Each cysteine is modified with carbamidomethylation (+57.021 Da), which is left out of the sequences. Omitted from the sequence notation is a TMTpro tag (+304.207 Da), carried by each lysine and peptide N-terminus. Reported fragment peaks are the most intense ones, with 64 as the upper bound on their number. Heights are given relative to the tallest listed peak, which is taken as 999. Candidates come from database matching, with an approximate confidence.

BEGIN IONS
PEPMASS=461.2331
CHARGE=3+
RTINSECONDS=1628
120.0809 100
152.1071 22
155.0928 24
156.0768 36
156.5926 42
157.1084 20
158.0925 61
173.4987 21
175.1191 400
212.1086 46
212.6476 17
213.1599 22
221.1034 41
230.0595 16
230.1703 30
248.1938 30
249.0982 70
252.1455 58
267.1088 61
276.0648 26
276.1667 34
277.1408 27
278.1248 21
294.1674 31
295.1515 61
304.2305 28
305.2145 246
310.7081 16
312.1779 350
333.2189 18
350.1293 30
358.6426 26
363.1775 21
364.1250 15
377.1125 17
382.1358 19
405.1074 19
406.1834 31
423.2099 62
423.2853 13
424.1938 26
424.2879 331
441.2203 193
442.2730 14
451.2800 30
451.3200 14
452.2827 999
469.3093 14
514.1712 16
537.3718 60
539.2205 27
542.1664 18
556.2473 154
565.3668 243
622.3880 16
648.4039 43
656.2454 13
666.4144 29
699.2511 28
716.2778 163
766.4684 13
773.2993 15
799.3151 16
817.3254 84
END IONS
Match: FLTCDEHR [99%]
Modifications: only the fixed ones | Chemical formula: C53[13C]7H93N15[15N]2O18S | Calculated monoisotopic mass: 1380.6781 Da | Precursor error: -0.4 ppm | Backbone bonds with an ion: 7 of 7 | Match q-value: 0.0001 | Taxon: Rattus norvegicus | Measured neutral mass: 1380.677 Da
Fragment ions:
175.1191 y1
312.1779 y2
156.5926 y2 2+
441.2203 y3
556.2473 y4
716.2778 y5
358.6426 y5 2+
817.3254 y6
452.2827 b1
565.3668 b2
666.4144 b3
157.1084 y1-H2O
158.0925 y1-NH3
294.1674 y2-H2O
295.1515 y2-NH3
423.2099 y3-H2O
424.1938 y3-NH3
212.1086 y3-H2O 2+
539.2205 y4-NH3
699.2511 y5-NH3
350.1293 y5-NH3 2+
799.3151 y6-H2O
648.4039 b3-H2O
424.2879 a1
537.3718 a2
249.0982 internal EH-H2O
267.1088 internal EH
276.0648 internal CD
364.1250 internal DEH-H2O
377.1125 internal TCD
382.1358 internal DEH
405.1074 internal CDE
542.1664 internal CDEH
120.0809 immonium F
305.2145 tag ion

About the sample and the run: The origin of the sample is Rattus norvegicus. The protease here was trypsin. Instrument: Orbitrap Fusion (fragmentation by HCD).